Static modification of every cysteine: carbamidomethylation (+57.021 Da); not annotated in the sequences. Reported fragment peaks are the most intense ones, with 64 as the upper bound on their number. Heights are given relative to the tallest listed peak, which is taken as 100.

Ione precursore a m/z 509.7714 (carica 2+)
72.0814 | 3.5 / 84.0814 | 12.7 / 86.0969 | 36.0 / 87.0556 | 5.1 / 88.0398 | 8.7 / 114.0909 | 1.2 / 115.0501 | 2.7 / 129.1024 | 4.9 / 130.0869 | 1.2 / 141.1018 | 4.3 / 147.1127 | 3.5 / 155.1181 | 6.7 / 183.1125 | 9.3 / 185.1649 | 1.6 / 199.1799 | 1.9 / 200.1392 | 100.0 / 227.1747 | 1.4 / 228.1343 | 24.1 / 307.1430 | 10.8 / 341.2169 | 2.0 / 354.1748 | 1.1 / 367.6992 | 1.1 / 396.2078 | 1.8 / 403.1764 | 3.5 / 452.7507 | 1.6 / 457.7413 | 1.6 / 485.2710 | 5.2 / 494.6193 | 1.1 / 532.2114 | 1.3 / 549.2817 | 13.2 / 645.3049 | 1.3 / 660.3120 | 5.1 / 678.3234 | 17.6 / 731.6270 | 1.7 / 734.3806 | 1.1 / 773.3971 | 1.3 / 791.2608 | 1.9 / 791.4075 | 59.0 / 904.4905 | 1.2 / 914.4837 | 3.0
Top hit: NILEK[+114.0429]CK (0.99)
Molecular formula: C42H75N13O14S
Calculated monoisotopic mass: 1017.5277 Da
Backbone bonds with an ion: 6 of 6
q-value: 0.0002
From protein: SH3 domain and tetratricopeptide repeats 1 (Sh3tc1, G3X9F6)
Species: Mus musculus
Precursor neutral mass: 1017.528 Da
Order not shown by the fragments: none
Fragment annotation: imm(K-NH3) = 84.08; imm(L/I) = 86.10; a1 = 87.06; y1-H2O = 129.10; y1-NH3 = 130.09; y1 = 147.11; internal IL-CO = 199.18; a2 = 200.14; internal IL = 227.17; b2 = 228.13; y2 = 307.14; b3 = 341.22; y5^2 = 396.21; internal K[+114.0429]C = 403.18; y6^2 = 452.75; internal LEK[+114.0429] = 485.27; y3 = 549.28; internal LEK[+114.0429]C = 645.30; y4-H2O = 660.31; y4 = 678.32; y5-H2O = 773.40; y5 = 791.41; y6 = 904.49

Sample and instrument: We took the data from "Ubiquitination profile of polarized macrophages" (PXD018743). Sampled organism(s): Mus musculus. Sample details: material: macrophages; treatment: interleukin-4; extract: K-ε-GG ubiquitin remnant peptide enrichment. Protease used: trypsin. Data were collected with HCD fragmentation on Q Exactive.